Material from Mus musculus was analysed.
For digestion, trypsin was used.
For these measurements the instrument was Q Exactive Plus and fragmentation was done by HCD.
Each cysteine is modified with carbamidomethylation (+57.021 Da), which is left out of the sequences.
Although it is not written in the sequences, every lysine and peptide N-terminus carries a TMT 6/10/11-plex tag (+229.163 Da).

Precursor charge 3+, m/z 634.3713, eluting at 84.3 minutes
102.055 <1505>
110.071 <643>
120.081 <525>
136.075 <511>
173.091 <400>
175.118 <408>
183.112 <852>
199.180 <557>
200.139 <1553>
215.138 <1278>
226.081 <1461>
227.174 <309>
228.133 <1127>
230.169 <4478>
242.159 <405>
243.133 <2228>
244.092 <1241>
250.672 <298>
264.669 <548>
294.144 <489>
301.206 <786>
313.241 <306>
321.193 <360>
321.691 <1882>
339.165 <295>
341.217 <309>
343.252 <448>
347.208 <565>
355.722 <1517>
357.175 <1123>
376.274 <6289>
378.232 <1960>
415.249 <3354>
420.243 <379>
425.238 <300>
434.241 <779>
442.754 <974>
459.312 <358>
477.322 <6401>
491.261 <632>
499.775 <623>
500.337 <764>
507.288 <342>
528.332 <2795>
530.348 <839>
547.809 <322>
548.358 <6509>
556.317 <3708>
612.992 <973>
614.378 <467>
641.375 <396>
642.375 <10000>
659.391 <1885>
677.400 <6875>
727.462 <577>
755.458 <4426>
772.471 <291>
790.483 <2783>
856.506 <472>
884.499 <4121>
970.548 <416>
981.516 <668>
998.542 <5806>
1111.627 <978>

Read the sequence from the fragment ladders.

Precursor record: m/z 634.3713 | charge 3+ | neutral mass 1900.092 Da.

The y series is read from the C-terminus and starts from water plus a proton (19.018):
y1 376.274: +357.256 = K(+229.16)
y2 477.322: +101.048 = T
y3 548.358: +71.036 = A
y4 677.400: +129.042 = E
y5 790.483: +113.083 = L/I
Delta mass, final y ion to intact peptide (MH+): 1110.62 = a gap (residues unknown)

b ions: N-terminus first, starting mass one proton (1.007):
b1 301.206: +300.199 = A with the terminal +229.16
b2 415.249: +114.043 = N
b3 528.332: +113.083 = L/I
b4 642.375: +114.043 = N
b5 755.458: +113.083 = L/I
b6 884.499: +129.041 = E
b7 998.542: +114.043 = N
b8 1111.627: +113.085 = L/I

The peptide ANLNLENLLEATK is the match, with a theoretical mass of 1900.104 Da. Telling L from I takes more than these masses.

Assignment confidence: firm
Assigned peaks:
102.055: immonium E
173.091: int. AT
199.180: int. LL-CO
200.139: int. NL-CO
215.138: int. LE-CO
226.081: int. EN-H2O
227.174: int. LL
228.133: int. NL
230.169: tag ion
243.133: int. LE
244.092: int. EN
301.206: b1
339.165: int. NLE-H2O
341.217: int. LNL
357.175: int. NLE
376.274: y1
415.249: b2
459.312: y2-H2O
477.322: y2
500.337: a3
528.332: b3
530.348: y3-H2O
548.358: y3
614.378: a4
642.375: b4
659.391: y4-H2O
677.400: y4
727.462: a5
755.458: b5
772.471: y5-H2O
790.483: y5
856.506: a6
884.499: b6
970.548: a7
981.516: b7-NH3
998.542: b7
1111.627: b8